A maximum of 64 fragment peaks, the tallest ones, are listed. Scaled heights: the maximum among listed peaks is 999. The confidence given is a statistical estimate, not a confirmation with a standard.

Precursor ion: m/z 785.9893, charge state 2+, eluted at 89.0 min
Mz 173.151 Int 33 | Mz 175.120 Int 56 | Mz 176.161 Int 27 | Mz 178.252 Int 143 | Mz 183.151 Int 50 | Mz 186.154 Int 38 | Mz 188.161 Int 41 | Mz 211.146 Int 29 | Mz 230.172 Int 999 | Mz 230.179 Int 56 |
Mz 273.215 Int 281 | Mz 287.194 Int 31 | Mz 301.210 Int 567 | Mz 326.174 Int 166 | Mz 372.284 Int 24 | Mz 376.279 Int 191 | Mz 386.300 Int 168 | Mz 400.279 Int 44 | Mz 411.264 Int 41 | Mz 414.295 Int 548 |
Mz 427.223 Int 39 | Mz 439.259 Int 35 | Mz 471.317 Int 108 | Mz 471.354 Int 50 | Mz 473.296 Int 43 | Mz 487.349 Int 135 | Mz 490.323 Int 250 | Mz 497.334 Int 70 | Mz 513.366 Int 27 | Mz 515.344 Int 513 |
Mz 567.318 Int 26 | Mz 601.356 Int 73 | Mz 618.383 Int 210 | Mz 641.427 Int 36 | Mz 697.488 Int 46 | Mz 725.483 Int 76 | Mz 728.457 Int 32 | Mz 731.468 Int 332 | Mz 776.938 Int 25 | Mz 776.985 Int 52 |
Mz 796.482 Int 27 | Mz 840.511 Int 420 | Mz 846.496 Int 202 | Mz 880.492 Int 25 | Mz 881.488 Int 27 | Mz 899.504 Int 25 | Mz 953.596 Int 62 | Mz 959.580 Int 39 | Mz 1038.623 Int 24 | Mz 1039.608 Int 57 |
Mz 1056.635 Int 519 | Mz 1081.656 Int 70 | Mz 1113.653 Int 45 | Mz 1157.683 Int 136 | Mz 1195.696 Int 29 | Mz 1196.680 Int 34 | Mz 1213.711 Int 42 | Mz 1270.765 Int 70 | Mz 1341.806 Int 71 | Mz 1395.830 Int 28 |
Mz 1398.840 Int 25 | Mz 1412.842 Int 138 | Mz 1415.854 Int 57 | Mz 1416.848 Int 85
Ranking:
1. (tmt)-ALTPIDIQNK(tmt) - 99%
Share of listed intensity explained: 82%; Backbone bonds with an ion: 9 of 9; From protein: DivIVA family protein (Dhaf_4043, B8FT37); Protein's organism: Desulfitobacterium hafniense; Observed mass: 1569.964 Da
Peaks accounted for: y1 376.28 | y2 490.32 | y3 618.38 | y4 731.47 | y5 846.50 | y6 959.58 | y7 1056.64 | y8 1157.68 | y9 1270.77 | b1 301.21 | b2 414.30 | b3 515.34 | b5 725.48 | b6 840.51 | b7 953.60 | b8 1081.66 | b9 1195.70 | y2-NH3 473.30 | y3-NH3 601.36 | y7-H2O 1038.62 | y7-NH3 1039.61 | b3-H2O 497.33 | a1 273.22 | a2 386.30 | a3 487.35 | a5 697.49 | parent-H2O++ 776.99 | int(PI-CO) 183.15 | int(PI) 211.15 | int(PID) 326.17 | int(TPID) 427.22 | int(PIDI) 439.26 | int(PIDIQ) 567.32 | whole tag 230.17

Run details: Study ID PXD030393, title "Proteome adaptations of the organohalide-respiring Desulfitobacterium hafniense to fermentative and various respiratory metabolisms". The sample material stems from Desulfitobacterium hafniense DCB-2. Sample conditions: strain: DCB-2; material: cells; extract: OFF-Gel peptide fraction; fraction: 04. Protein cleavage by trypsin. Mass spectrometer Orbitrap Fusion Lumos, fragmentation HCD.